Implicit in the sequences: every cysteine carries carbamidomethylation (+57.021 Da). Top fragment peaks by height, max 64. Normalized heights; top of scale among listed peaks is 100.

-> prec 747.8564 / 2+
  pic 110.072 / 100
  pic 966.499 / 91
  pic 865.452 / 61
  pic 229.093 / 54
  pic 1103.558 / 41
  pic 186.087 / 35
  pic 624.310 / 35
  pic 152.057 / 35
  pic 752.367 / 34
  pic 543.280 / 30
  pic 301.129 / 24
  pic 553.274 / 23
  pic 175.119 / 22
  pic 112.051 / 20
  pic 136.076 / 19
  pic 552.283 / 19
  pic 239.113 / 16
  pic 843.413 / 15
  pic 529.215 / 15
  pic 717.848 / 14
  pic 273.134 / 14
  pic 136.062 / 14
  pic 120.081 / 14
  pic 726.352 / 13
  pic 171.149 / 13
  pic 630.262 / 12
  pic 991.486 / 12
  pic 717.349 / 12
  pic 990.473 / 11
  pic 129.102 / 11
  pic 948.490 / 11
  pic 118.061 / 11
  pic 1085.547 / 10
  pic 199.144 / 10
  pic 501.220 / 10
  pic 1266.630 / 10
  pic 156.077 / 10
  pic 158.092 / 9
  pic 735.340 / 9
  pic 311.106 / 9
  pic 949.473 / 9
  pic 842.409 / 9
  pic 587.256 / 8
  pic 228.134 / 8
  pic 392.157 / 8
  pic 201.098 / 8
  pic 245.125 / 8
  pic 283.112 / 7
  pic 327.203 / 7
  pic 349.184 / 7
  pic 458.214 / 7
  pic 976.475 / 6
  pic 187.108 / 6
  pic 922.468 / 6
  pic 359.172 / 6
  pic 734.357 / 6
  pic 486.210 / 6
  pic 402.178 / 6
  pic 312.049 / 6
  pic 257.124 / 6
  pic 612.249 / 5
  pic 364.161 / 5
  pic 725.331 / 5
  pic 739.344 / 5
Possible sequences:
- [+43.0058]-GQYHTLQAGFSSR (0.99)
Modifications: carbamylation on the N-terminus
Formula: C64H95N21O21
Calculated mass: 1493.7011 Da
Mass error: -1.9 ppm
Backbone bonds with an ion: 9 of 12
Organism: Homo sapiens
Stretches of unproven order: G1-Q2, G9-F10
Ions assigned: 110.072 -> imm H | 120.081 -> imm F | 136.076 -> imm Y | 158.092 -> y1-NH3 | 175.119 -> y1 | 201.098 -> a2 | 229.093 -> b2 | 239.113 -> HT internal | 245.125 -> y2-NH3 | 257.124 -> QAG internal | 273.134 -> YH-CO internal | 301.129 -> YH internal | 349.184 -> y3 | 364.161 -> a3 | 392.157 -> b3 | 402.178 -> YHT internal | 501.220 -> a4 | 529.215 -> b4 | 543.280 -> y10-H2O++ | 552.283 -> y10++ | 553.274 -> y5 | 612.249 -> b5-H2O | 624.310 -> y6 | 630.262 -> b5 | 725.331 -> b6-H2O | 734.357 -> y7-H2O | 735.340 -> y7-NH3 | 739.344 -> precursor-NH3++ | 752.367 -> y7 | 865.452 -> y8 | 948.490 -> y9-H2O | 949.473 -> y9-NH3 | 966.499 -> y9 | 1085.547 -> y10-H2O | 1103.558 -> y10 | 1266.630 -> y11

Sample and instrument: The origin of the sample is Homo sapiens. Pilot study comparing proteomics quantification strategies (label-free, tandem mass tag labelling and data-independent acquisition) on lung squamous cell carcinomas and adjacent lung tissues. This dataset is the label-free arm: four tumour and four adjacent non-tumour tissue samples, each split into 12 basic reversed-phase fractions and injected in duplicate. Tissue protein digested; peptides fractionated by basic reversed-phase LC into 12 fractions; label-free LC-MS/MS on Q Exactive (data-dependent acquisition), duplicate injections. Recorded for this sample: material: lung tissue; clinical group: lung squamous cell carcinoma tumor; method: label-free LC-MS/MS, Q Exactive, basic reversed-phase fractionation; fraction: bRPLC fraction 05. The protein sample was treated with trypsin for digestion. Fragmented by HCD.